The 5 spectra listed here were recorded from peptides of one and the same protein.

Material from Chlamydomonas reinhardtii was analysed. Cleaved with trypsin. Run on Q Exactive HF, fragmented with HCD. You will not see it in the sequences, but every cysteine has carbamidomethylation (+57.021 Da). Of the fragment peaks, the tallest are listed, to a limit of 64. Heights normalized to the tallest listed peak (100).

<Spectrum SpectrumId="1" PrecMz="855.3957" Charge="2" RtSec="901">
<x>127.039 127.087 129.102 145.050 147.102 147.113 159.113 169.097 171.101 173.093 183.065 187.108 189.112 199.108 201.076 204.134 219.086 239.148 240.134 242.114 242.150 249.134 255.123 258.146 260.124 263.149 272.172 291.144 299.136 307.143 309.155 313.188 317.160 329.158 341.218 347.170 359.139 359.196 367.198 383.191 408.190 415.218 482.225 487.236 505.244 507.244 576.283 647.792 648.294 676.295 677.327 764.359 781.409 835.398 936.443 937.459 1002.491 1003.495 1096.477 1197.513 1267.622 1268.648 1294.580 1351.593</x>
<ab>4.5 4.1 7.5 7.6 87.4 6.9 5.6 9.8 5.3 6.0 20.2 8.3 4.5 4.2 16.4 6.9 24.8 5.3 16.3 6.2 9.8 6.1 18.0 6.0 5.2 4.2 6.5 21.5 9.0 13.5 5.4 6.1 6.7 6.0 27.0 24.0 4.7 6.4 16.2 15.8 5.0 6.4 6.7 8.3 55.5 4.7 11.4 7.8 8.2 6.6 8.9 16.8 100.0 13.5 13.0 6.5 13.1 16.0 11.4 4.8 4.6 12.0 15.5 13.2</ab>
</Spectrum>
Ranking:
1. VSATGPTCTASTAPTCK, 99%
Assigned peaks: 129.102 (y1-H2O); 147.113 (y1); 159.113 (a2); 169.097 (b2-H2O); 187.108 (b2); 240.134 (b3-H2O); 242.114 (internal SAT-H2O); 258.146 (b3); 260.124 (internal SAT); 307.143 (y2); 359.139 (internal PTC); 359.196 (b4); 408.190 (y3); 487.236 (y4-H2O); 505.244 (y4); 576.283 (y5); 647.792 (y12^2); 648.294 (y12^2 13C); 676.295 (y13^2); 677.327 (y6); 764.359 (y7); 835.398 (y8); 936.443 (y9); 1096.477 (y10); 1197.513 (y11); 1294.580 (y12); 1351.593 (y13)

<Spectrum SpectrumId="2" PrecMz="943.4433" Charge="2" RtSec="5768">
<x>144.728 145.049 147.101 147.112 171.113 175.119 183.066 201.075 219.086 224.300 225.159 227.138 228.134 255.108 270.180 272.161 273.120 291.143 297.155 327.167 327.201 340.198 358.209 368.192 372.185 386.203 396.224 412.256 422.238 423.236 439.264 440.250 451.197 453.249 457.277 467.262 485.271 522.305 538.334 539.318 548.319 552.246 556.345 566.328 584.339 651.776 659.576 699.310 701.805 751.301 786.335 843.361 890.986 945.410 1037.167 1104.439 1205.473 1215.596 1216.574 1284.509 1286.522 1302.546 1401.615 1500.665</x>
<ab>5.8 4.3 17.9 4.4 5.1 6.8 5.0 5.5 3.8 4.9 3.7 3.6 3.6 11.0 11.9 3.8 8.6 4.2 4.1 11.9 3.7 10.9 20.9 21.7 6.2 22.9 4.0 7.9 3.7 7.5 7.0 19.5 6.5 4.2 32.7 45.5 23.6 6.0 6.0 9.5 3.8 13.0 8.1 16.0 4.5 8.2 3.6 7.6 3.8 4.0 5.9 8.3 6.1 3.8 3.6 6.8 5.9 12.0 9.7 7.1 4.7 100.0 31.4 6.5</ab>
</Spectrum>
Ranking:
1. GGTGLVVPTCTGSFTGCSK, 99%
Assigned peaks: 147.112 (y1); 171.113 (internal GL); 255.108 (b4-H2O); 270.180 (internal GLV); 272.161 (internal TGL); 273.120 (b4); 358.209 (a5); 368.192 (b5-H2O); 386.203 (b5); 451.197 (y4); 457.277 (a6); 467.262 (b6-H2O); 485.271 (b6); 552.246 (y5); 556.345 (a7); 566.328 (b7-H2O); 584.339 (b7); 651.776 (y12^2); 699.310 (y6); 786.335 (y7); 843.361 (y8); 1104.439 (y10); 1205.473 (y11); 1302.546 (y12); 1401.615 (y13); 1500.665 (y14)

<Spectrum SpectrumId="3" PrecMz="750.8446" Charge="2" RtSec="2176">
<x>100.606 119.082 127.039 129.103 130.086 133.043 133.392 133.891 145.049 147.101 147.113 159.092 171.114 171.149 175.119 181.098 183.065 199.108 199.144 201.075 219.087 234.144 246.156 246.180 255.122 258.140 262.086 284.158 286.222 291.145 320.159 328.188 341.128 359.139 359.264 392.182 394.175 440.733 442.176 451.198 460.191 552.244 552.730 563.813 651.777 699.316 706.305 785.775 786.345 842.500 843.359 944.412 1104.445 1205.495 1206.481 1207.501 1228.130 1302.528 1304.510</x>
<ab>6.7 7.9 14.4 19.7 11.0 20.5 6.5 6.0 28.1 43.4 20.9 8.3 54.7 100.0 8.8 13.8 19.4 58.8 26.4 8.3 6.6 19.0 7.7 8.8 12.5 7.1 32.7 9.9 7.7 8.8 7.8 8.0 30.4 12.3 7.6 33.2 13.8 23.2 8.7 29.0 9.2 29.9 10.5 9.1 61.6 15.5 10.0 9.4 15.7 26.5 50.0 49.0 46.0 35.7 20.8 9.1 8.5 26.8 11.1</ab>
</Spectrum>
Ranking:
1. VVPTCTGSFTGCSK, 99%
Assigned peaks: 129.103 (y1-H2O); 130.086 (y1-NH3); 133.043 (imm C(cam)); 147.113 (y1); 171.114 (internal PT-CO); 171.149 (a2); 181.098 (internal PT-H2O); 199.108 (internal PT); 199.144 (b2); 234.144 (y2); 262.086 (internal TC); 341.128 (internal PTC-H2O); 359.139 (internal PTC); 394.175 (y3); 451.198 (y4); 552.244 (y5); 552.730 (y10^2); 651.777 (y12^2); 699.316 (y6); 786.345 (y7); 843.359 (y8); 944.412 (y9); 1104.445 (y10); 1205.495 (y11)

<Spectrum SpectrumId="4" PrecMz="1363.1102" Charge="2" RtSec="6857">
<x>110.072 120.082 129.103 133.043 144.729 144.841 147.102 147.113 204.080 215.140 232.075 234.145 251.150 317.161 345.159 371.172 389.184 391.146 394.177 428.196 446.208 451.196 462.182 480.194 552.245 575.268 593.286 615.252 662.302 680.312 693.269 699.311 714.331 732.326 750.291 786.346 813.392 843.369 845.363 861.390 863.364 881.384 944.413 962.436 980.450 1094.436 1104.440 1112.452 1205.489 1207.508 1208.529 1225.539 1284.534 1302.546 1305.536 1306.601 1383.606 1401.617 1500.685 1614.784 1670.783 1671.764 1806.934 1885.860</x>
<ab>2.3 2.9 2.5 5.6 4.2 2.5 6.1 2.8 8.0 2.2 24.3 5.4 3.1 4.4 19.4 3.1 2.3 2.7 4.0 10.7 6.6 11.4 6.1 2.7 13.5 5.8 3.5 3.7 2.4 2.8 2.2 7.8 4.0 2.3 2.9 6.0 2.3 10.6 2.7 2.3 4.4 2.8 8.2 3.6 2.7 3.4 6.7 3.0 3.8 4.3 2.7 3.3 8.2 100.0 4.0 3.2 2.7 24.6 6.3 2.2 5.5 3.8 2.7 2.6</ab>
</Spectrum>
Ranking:
1. CAITFSCGGTGLVVPTCTGSFTGCSK, 99%
Assigned peaks: 120.082 (imm F); 129.103 (y1-H2O); 133.043 (a1); 147.113 (y1); 204.080 (a2); 215.140 (internal IT); 232.075 (b2); 234.145 (y2); 317.161 (a3); 345.159 (b3); 394.177 (y3); 428.196 (b4-H2O); 446.208 (b4); 451.196 (y4); 552.245 (y5); 575.268 (b5-H2O); 662.302 (b6-H2O); 680.312 (b6); 699.311 (y6); 786.346 (y7); 843.369 (y8); 944.413 (y9); 1094.436 (b11-H2O); 1104.440 (y10); 1112.452 (b11); 1205.489 (y11); 1225.539 (b12); 1284.534 (y12-H2O); 1302.546 (y12); 1306.601 (b13-H2O); 1383.606 (y13-H2O); 1401.617 (y13); 1500.685 (y14); 1670.783 (y16); 1885.860 (y19)

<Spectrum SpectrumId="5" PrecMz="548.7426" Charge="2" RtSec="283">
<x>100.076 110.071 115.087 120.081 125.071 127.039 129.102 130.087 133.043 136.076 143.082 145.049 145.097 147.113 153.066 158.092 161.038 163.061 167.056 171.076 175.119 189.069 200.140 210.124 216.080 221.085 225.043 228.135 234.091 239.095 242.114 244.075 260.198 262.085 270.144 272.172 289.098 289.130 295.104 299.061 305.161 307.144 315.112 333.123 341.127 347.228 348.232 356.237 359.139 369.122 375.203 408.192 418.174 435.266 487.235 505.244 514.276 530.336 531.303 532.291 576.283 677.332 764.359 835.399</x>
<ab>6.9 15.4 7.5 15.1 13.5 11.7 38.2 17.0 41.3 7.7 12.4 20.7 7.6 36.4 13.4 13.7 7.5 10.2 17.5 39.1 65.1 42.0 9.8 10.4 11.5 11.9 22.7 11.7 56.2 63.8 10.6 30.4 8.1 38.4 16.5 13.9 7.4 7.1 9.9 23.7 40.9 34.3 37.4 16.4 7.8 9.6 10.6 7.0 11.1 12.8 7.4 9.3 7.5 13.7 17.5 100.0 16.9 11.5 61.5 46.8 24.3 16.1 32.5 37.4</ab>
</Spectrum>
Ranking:
1. CTASTAPTCK, 99%
Assigned peaks: 129.102 (y1-H2O); 130.087 (y1-NH3); 133.043 (a1); 147.113 (y1); 234.091 (a2); 244.075 (b2-H2O); 262.085 (b2); 270.144 (internal TAP); 307.144 (y2); 315.112 (b3-H2O); 333.123 (b3); 341.127 (internal PTC-H2O); 359.139 (internal PTC); 408.192 (y3); 487.235 (y4-H2O); 505.244 (y4); 576.283 (y5); 677.332 (y6); 764.359 (y7); 835.399 (y8)

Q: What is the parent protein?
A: Uncharacterized protein (CHLRE_09g392867v5, A0A2K3DCH9).